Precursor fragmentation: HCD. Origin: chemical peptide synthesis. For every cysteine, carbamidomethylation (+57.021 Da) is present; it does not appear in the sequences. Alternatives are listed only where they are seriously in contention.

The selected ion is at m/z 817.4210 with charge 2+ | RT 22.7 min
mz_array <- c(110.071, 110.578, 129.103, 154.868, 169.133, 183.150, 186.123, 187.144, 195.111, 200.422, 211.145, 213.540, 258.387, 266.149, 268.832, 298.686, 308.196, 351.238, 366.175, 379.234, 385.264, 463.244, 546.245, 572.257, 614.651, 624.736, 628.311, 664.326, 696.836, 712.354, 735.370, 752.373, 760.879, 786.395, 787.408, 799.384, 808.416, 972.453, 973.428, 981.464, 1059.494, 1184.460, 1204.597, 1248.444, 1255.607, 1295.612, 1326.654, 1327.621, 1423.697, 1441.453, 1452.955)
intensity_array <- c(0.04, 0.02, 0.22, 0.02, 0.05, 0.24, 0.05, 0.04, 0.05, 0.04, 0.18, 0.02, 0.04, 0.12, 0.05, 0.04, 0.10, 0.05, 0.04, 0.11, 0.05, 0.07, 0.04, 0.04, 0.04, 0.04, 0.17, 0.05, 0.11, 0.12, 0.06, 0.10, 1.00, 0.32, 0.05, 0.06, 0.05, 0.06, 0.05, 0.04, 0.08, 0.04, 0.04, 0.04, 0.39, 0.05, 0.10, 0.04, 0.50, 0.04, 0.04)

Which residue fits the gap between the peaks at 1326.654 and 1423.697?
Subtraction gives 97.043, which matches the residue mass of proline (P) (97.053).

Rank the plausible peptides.
LPPAPVSGEPPERCK
Probability: 0.99

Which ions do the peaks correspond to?
463.244	y(3)
786.395	y(6)
972.453	y(8)
1059.494	y(9)
1255.607	y(11)
628.311	y(11)++
1326.654	y(12)
1423.697	y(13)
712.354	y(13)++
760.879	y(14)++
211.145	b(2)
308.196	b(3)
379.234	b(4)
129.103	y(1)-H2O
752.373	y(14)-NH3++
735.370	b(14)-H2O++
183.150	a(2)
351.238	a(4)
808.416	parent-H2O++
195.111	PP internal
266.149	PPA internal

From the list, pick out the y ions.
y3, y6, y8, y9, y11, y12, y13 and y14.

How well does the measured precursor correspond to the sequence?
The m/z should be 817.4220 in theory, so the error is -1.2 ppm.

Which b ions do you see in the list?
b2, b3 and b4.

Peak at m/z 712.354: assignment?
Ion y(13)++ is the peak at m/z 712.354: the last 13 residues (PAPVSGEPPERCK), charge 2+.